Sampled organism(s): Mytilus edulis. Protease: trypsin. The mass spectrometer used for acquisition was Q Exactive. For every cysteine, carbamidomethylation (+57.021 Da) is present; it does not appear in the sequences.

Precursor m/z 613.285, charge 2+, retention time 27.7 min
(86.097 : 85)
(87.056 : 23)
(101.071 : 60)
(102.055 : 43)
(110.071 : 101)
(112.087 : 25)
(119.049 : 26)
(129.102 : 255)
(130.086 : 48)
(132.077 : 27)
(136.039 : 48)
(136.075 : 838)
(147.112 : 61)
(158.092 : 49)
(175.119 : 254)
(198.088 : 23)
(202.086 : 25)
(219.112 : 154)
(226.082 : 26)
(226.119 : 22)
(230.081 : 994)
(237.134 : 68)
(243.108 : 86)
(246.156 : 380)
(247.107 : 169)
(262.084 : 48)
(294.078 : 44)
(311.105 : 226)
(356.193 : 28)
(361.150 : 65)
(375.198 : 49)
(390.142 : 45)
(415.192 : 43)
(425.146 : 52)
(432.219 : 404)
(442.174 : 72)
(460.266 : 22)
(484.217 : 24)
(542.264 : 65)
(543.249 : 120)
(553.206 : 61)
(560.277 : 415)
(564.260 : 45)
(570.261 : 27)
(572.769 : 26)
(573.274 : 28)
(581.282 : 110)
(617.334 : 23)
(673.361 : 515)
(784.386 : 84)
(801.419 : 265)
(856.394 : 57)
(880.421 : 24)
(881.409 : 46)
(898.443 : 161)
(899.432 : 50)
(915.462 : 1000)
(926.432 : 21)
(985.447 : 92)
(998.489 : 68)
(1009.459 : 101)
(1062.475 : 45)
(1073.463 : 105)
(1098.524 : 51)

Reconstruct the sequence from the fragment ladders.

Precursor m/z 613.285 at 2+ works out to 1224.555 Da neutral mass.

The y series is read from the C-terminus and starts from water plus a proton (19.018):
y1 175.119: +156.101 = R
y2 246.156: +71.037 = A
y3 375.198: +129.042 = E
y4 432.219: +57.021 = G
y5 560.277: +128.058 = Q
y6 673.361: +113.084 = L/I
y7 801.419: +128.058 = Q
y8 915.462: +114.043 = N
From the final y ion to the whole peptide (MH+): 310.10 = a gap that fits M(+15.99) + Y (order open)

Reading from the N-terminal end, the b series starts at a proton (1.007):
b2 311.105: +310.098 = a gap that fits M(+15.99) + Y (order open)
b3 425.146: +114.041 = N
b4 553.206: +128.060 = Q

Partial sequence: <310.098>NQLQGEAR. Leu and Ile weigh the same, so both are written L.

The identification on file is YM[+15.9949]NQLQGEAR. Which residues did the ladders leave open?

310.098 = YM[+15.9949] (calculated 310.099)
Total: 1224.556 Da calculated, 1224.555 Da from the precursor.

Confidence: secure
Assignments: {"immonium L/I": 86.097, "immonium N": 87.056, "immonium Q": 101.071, "immonium E": 102.055, "immonium R-NH3": 112.087, "immonium Y": 136.075, "y1-NH3": 158.092, "y1": 175.119, "internal NQ": 243.108, "y2": 246.156, "b2-CH4SO": 247.107, "internal M[+15.9949]N": 262.084, "b2": 311.105, "internal NQL": 356.193, "b3-CH4SO": 361.150, "y3": 375.198, "internal M[+15.9949]NQ": 390.142, "y4-NH3": 415.192, "b3": 425.146, "y4": 432.219, "y5-H2O": 542.264, "y5-NH3": 543.249, "b4": 553.206, "y5": 560.277, "p-CH4SO^2+": 581.282, "y6": 673.361, "y7-NH3": 784.386, "y7": 801.419, "y8-NH3": 898.443, "y8": 915.462}